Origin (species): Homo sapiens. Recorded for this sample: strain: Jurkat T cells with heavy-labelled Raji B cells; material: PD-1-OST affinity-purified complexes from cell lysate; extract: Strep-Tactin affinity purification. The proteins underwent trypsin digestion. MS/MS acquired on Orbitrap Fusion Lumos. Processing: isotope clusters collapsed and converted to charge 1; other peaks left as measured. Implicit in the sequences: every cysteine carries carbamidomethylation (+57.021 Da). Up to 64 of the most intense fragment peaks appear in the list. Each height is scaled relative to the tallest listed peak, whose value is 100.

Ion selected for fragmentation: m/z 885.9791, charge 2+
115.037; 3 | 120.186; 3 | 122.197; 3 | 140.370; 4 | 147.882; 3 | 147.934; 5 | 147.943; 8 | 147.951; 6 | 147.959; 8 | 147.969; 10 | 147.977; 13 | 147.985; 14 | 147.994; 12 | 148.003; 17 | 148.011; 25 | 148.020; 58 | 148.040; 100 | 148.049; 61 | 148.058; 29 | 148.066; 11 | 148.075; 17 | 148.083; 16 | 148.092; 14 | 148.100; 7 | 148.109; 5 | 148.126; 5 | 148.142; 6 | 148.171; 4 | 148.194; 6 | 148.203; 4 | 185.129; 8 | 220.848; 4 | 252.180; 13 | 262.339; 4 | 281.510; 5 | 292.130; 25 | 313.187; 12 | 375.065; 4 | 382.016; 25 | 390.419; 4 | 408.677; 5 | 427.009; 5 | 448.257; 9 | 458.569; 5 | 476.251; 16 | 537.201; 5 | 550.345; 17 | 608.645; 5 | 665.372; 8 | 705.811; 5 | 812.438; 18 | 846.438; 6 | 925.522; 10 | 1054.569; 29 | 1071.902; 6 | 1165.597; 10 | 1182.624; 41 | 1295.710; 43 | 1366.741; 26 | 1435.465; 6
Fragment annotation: y2 +PK(+8) (252.18); y5 +GIQ (550.35); y6 +D (665.37); y7 +F (812.44); y8 +I (925.52); y9 +E (1054.57); y10 +Q (1182.62); y11 +L (1295.71); y12 +A (1366.74); b3 +YGA (292.13); b5 +LA (476.25); b8 +LQE (846.44); y10-NH3 (1165.60); a5 (448.26); internal ALQ (313.19)
Top candidate: YGALALQEIFDGIQPK(+8) (confidence 99%)
PTMs: a heavy SILAC label on K16
Elemental formula: C76[13C]6H127N17[15N]2O24
Matched intensity: 33%
Cleavages seen: 10 of 15
Observed mass: 1769.944 Da